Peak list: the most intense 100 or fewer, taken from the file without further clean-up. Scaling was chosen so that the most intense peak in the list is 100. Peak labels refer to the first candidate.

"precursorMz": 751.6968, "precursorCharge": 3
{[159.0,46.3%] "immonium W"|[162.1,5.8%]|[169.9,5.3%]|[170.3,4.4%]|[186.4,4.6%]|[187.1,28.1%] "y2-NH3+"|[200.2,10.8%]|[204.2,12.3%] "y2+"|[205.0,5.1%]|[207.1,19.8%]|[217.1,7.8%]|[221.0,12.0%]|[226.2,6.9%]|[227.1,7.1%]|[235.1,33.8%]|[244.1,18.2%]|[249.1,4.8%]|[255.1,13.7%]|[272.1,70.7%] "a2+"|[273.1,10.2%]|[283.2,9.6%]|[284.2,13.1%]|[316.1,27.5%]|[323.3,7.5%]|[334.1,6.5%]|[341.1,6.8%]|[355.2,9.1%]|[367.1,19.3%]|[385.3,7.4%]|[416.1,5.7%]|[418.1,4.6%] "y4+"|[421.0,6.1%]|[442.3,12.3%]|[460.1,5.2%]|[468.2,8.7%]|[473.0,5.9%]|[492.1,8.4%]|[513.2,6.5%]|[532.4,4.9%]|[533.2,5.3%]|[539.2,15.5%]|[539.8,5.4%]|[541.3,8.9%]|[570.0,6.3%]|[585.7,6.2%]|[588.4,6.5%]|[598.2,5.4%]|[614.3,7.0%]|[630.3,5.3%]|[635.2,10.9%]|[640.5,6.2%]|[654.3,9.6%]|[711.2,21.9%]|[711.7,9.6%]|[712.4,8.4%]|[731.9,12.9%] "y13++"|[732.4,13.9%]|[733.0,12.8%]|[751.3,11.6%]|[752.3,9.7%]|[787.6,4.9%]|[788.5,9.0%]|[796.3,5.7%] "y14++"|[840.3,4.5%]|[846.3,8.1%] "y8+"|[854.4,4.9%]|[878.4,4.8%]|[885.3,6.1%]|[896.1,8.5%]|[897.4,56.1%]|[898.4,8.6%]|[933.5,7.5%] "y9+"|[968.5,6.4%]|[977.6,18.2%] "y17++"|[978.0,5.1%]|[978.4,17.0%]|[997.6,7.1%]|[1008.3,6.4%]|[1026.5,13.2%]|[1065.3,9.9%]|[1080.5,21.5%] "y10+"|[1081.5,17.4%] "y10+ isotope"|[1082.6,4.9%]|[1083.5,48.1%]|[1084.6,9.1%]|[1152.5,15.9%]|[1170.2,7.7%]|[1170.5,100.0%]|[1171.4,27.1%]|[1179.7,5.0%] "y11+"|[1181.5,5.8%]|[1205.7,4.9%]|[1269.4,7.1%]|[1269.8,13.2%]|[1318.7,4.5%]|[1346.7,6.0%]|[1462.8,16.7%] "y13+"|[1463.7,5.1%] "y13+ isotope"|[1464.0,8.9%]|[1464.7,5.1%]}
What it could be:
1) WITFNEPWVFSHAGYDVGK: 99%
Error: -0.2 ppm
Explained intensity: 22%
Cleavages seen: 9 of 18
Precursor neutral mass: 2252.069 Da
Residues whose order the peaks leave open: W1-I2, T3-N5, P7-W8, H12-Y15, D16-V17, G18-K19

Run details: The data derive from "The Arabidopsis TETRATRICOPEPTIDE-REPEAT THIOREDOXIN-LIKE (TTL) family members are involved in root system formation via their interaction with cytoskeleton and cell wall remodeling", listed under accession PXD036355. The sample originates from Arabidopsis thaliana. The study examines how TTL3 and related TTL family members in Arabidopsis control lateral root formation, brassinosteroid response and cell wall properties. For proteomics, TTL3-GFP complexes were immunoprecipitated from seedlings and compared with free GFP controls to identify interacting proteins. Two-week-old seedlings expressing TTL3-GFP or free GFP; anti-GFP microbead immunoprecipitation, SDC elution, reduction/alkylation, SP3 digestion, C18 stage-tip desalting; 50 cm PepMap C18 nanoLC on Orbitrap Fusion with CID and HCD ion-trap MS/MS. Experimental condition: material: seedlings (2-week-old); extract: anti-GFP immunoprecipitate. The protease used was trypsin. The measurements were made on Orbitrap Fusion. Fragment masses are of low resolution, good to about 0.5 m/z.